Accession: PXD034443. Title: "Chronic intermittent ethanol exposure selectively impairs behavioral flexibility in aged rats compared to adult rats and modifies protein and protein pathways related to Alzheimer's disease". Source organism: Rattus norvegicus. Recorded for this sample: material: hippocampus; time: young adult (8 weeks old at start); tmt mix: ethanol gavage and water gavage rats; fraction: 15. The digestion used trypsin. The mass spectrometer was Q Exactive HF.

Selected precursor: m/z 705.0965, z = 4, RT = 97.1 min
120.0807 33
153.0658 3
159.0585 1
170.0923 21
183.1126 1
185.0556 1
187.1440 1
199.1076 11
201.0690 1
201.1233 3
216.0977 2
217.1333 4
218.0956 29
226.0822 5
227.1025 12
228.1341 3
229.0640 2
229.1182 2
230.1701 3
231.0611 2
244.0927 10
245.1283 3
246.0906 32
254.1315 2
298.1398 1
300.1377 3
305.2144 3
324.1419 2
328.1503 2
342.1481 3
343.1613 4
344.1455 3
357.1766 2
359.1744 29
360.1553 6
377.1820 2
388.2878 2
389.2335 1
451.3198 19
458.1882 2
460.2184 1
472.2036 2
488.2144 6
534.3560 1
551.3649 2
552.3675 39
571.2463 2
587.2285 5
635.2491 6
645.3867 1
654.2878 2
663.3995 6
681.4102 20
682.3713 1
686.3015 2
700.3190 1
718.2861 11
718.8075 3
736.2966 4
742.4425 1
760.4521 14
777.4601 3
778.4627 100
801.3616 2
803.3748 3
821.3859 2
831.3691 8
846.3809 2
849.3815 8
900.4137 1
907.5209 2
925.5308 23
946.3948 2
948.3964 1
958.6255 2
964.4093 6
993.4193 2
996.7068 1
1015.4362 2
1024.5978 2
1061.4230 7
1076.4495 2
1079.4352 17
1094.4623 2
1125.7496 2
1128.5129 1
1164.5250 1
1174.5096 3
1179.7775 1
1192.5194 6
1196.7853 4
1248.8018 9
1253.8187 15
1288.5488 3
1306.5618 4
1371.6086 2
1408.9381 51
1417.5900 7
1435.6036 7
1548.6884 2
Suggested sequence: NMIPFDQM[Oxidation]TIDDLNEVFPETK[TMTpro]
Reliability: 98%
PTMs: oxidation on M8 and a TMTpro tag on K21
Formula: C118[13C]7H194N26[15N]2O41S2
Calculated mass: 2816.3573 Da
Precursor error: -0.2 ppm
Bond coverage: 11 of 20
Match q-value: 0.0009
From protein: ATP synthase peripheral stalk subunit d, mitochondrial (Atp5pd, P31399)
Protein positions: 124-144
Organism: Rattus norvegicus
Measured neutral mass: 2816.357 Da
Order not shown by the fragments: N1-M2, P4-Q7, I10-E15
Peak identities: imm(F) at 120.08 | PE-CO internal at 199.11 | ID-CO internal at 201.12 | DQ-CO internal at 216.10 | PF-CO internal at 217.13 | a2 at 218.10 | PE internal at 227.10 | LN internal at 228.13 | b2-NH3 at 229.06 | ID internal at 229.12 | DD internal at 231.06 | DQ internal at 244.09 | PF internal at 245.13 | b2 at 246.09 | cleaved tag at 305.21 | PET internal at 328.15 | b3-NH3 at 342.15 | DLN internal at 343.16 | IDD internal at 344.15 | LNE internal at 357.18 | b3 at 359.17 | PFD internal at 360.16 | y1 at 451.32 | DDLN internal at 458.19 | DLNE internal at 472.20 | PFDQ internal at 488.21 | y2-H2O at 534.36 | y2 at 552.37 | PFDQM[Oxidation] internal at 635.25 | y3-H2O at 663.40 | y3 at 681.41 | y9-NH3++ at 682.37 | b6-H2O at 700.32 | PFDQM[Oxidation]T internal at 736.30 | y4-H2O at 760.45 | y4 at 778.46 | b7 at 846.38 | y5-H2O at 907.52 | y5 at 925.53 | b8 at 993.42 | y6 at 1024.60 | b9-H2O at 1076.45 | b9 at 1094.46